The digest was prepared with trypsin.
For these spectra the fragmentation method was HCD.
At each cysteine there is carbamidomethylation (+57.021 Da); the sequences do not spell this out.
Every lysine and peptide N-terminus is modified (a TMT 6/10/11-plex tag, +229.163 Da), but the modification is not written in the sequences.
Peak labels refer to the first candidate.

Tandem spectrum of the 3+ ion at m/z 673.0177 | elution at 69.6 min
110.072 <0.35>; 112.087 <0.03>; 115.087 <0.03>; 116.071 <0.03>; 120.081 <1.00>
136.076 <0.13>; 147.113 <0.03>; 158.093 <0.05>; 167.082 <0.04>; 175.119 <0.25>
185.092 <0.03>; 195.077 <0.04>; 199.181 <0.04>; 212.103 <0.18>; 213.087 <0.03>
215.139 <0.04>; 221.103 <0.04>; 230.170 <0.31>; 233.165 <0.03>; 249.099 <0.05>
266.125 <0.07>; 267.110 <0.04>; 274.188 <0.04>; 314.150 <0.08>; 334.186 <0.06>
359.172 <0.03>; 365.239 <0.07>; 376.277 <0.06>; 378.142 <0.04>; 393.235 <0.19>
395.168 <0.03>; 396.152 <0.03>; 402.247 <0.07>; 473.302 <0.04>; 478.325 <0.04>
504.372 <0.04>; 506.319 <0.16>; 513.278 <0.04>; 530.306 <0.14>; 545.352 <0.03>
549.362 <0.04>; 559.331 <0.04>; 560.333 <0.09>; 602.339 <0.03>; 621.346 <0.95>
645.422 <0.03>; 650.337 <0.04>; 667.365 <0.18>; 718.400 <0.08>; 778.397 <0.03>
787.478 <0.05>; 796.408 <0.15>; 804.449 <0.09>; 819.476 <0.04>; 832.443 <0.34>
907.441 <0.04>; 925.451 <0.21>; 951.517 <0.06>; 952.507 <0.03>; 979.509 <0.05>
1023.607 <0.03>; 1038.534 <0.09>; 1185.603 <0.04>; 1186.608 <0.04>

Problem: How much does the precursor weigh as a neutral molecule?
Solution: By the relation M = (m/z − 1.00728) × 3, M is 2016.031 Da.

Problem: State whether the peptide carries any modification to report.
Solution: Nope.

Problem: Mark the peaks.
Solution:
110.072: imm H
112.087: imm R-NH3
120.081: imm F
136.076: imm Y
158.093: y(1)-NH3
175.119: y(1)
185.092: internal DP-CO
212.103: internal PN
213.087: internal DP
230.170: intact tag
249.099: internal EH-H2O
266.125: internal HQ
267.110: internal EH
274.188: y(2)
334.186: y(5)++
359.172: internal PNF
365.239: a(1)
378.142: internal EEH-H2O
393.235: b(1)
395.168: internal EHQ
396.152: internal EEH
402.247: y(3)
478.325: a(2)
506.319: b(2)
513.278: y(4)-NH3
530.306: y(4)
621.346: b(3)
667.365: y(5)
718.400: b(4)
778.397: y(6)-H2O
796.408: y(6)
804.449: a(5)
832.443: b(5)
907.441: y(7)-H2O
925.451: y(7)
951.517: a(6)
979.509: b(6)
1038.534: y(8)
1185.603: y(9)
1186.608: y(9) isotope

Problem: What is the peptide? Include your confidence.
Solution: YLDPNFLEEHQQVR (0.99)

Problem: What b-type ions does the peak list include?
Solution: b1, b2, b3, b4, b5 and b6.

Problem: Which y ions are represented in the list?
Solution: y1, y2, y3, y4, y5, y6, y7, y8 and y9.

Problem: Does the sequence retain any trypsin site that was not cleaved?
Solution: It has none.

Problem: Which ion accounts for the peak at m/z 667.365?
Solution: m/z 667.365 = y(5); the last 5 residues (HQQVR), charge 1+.